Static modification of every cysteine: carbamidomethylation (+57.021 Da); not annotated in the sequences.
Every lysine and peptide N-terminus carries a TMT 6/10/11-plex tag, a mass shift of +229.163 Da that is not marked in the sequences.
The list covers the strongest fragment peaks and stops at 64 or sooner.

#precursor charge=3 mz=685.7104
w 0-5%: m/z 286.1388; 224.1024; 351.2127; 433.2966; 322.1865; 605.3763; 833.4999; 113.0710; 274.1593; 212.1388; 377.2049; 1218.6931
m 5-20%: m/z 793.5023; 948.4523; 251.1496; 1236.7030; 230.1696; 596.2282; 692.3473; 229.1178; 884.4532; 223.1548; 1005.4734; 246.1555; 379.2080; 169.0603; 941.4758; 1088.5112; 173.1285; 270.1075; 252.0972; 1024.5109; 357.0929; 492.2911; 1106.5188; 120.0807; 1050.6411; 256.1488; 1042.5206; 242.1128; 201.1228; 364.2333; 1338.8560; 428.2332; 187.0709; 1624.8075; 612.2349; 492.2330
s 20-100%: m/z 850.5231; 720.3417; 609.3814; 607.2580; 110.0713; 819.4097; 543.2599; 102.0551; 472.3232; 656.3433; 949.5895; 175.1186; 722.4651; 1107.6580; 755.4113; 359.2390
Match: M[+15.9949]DDIVEGTVGALHILAR - 99%
Mods: oxidation on M1
Calculated mass: 2054.1033 Da
Cleavages seen: 16 of 16
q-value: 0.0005
Precursor neutral mass: 2054.109 Da
Order not fixed by the main ion series: none
What each peak is: 175.1186 = y1 +R | 246.1555 = y2 +A | 359.2390 = y3 +L | 472.3232 = y4 +I | 609.3814 = y5 +H | 722.4651 = y6 +L | 793.5023 = y7 +A | 850.5231 = y8 +G | 949.5895 = y9 +V | 1050.6411 = y10 +T | 1107.6580 = y11 +G | 1236.7030 = y12 +E | 377.2049 = b1 +M[+15.9949] | 492.2330 = b2 +D | 607.2580 = b3 +D | 720.3417 = b4 +I | 819.4097 = b5 +V | 948.4523 = b6 +E | 1005.4734 = b7 +G | 1106.5188 = b8 +T | 833.4999 = y8-17 | 1218.6931 = y12-18 | 428.2332 = b2-64 | 543.2599 = b3-64 | 656.3433 = b4-64 | 755.4113 = b5-64 | 884.4532 = b6-64 | 941.4758 = b7-64 | 1042.5206 = b8-64 | 1088.5112 = b8-18 | 692.3473 = a4 | 169.0603 = EG-18 internal | 173.1285 = TV-28 internal | 187.0709 = EG internal | 201.1228 = TV internal | 223.1548 = LH-28 internal | 229.1178 = DI internal | 251.1496 = LH internal | 286.1388 = VEG internal | 322.1865 = ALH internal | 364.2333 = LHI internal | 379.2080 = GALH internal | 102.0551 = imm. E | 110.0713 = imm. H | 230.1696 = tag ion

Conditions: The sample analysed here came from Nematostella vectensis. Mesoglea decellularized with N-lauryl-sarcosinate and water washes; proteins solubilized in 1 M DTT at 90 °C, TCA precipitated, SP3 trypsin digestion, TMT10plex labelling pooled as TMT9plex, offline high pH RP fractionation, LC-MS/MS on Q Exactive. The sample: material: decellularized mesoglea (extracellular matrix). Peptides were generated by digestion with trypsin. Instrument | Q Exactive.